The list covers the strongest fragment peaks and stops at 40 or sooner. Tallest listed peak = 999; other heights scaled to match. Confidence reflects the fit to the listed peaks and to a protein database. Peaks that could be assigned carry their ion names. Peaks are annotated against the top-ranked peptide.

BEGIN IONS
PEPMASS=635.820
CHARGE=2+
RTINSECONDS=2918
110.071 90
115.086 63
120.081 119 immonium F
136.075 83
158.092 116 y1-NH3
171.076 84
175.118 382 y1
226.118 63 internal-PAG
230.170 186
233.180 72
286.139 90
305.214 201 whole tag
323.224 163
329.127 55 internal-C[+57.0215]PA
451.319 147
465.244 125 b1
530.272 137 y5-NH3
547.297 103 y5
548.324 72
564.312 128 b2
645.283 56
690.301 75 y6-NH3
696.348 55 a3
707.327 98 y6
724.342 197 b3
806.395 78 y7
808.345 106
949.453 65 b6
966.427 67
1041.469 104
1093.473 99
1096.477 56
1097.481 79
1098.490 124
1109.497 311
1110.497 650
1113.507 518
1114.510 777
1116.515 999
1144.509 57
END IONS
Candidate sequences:
#1 [+304.2071]-C[+57.0215]VC[+57.0215]PAGFR (99%)
Molecular formula: C48[13C]7H88N14[15N]2O14S2 | Calculated monoisotopic mass: 1269.6283 Da | Intensity explained: 28% | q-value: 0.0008 | Protein's organism: Homo sapiens | Observed mass: 1269.625 Da

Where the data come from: The sample was obtained from Homo sapiens. Digestion enzyme: trypsin. Instrument: Orbitrap Exploris 480 (fragmentation by HCD).